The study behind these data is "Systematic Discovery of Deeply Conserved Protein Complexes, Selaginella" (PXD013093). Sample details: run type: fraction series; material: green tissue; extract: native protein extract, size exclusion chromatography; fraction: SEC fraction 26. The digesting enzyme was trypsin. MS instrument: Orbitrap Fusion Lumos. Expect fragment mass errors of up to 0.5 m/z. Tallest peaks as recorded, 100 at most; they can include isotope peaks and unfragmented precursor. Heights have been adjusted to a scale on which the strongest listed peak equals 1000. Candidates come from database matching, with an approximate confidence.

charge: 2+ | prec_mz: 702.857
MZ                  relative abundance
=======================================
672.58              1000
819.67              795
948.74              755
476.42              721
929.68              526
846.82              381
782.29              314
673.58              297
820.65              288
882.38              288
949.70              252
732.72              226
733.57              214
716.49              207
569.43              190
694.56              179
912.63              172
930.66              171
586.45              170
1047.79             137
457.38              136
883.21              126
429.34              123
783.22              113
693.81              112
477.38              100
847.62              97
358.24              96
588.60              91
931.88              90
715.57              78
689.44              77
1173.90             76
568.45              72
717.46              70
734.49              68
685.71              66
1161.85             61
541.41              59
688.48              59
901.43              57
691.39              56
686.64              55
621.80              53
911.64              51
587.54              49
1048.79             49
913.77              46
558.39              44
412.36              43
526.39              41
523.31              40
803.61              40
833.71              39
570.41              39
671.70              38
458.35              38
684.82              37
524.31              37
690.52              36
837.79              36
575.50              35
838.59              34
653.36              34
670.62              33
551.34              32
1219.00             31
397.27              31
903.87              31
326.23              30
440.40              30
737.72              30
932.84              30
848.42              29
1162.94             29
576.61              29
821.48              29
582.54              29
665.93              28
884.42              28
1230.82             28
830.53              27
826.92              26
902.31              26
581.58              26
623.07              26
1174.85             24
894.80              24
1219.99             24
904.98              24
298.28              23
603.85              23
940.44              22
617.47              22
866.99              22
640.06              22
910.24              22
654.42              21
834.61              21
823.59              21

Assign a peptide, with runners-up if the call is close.
WGNVEFPVPFGR (0.99)

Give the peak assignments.
mz,ion
358.24,b3
429.34,a4
440.40,b4-17
457.38,b4
458.35,b4 13C
476.42,y4
477.38,y4 13C
568.45,b5-18
569.43,b5-17
570.41,b5-17 13C
575.50,y5
586.45,b5
587.54,b5 13C
672.58,y6
673.58,y6 13C
715.57,b6-18
716.49,b6-17
717.46,b6-17 13C
733.57,b6
734.49,b6 13C
819.67,y7
820.65,y7 13C
830.53,b7
911.64,b8-18
912.63,b8-17
913.77,b8-17 13C
929.68,b8
948.74,y8
949.70,y8 13C
1047.79,y9
1048.79,y9 13C
1161.85,y10
1162.94,y10 13C
1173.90,b10
1174.85,b10 13C
1230.82,b11

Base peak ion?
The annotation at m/z 672.58 is y6, which stands for the last 6 residues (PVPFGR), charge 1+.